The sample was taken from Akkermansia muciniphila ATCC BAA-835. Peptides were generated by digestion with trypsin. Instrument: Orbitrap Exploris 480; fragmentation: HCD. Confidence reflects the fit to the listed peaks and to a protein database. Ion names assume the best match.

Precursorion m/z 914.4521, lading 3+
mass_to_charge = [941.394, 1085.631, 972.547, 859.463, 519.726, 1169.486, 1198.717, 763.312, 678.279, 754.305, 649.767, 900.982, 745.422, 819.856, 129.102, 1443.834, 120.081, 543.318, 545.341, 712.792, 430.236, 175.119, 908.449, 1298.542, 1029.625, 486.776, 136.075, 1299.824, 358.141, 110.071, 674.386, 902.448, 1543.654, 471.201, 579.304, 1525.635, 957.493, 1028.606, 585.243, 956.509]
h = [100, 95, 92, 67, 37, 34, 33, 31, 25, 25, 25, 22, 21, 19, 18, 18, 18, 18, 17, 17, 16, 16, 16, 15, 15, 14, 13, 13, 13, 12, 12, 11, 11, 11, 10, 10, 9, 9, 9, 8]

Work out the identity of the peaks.
y1 175.119; y4 545.341; y5 674.386; y6 745.422; y7 859.463; y7^2 430.236; y8 972.547; y8^2 486.776; y9 1085.631; y9^2 543.318; y10 1198.717; y16^2 900.982; b5 579.304; b9 941.394; b9^2 471.201; b10^2 519.726; b11 1169.486; b11^2 585.243; b12^2 649.767; b13^2 678.279; b14-H2O^2 712.792; b15-H2O^2 763.312; b16-H2O^2 819.856; prec-H2O^3 908.449; int PME 358.141; immonium F 120.081

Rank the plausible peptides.
RAFGFGSCDPMEGSTIIINAEKLER (very high, 99%)

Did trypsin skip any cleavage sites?
The peptide has 2, after R1 and K22.

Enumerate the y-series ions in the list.
y1, y4, y5, y6, y7, y8, y9, y10 and y16.

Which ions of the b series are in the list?
b5, b9, b10, b11, b12 and b13.

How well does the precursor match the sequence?
We calculate m/z 914.4510, so the error is +1.2 ppm.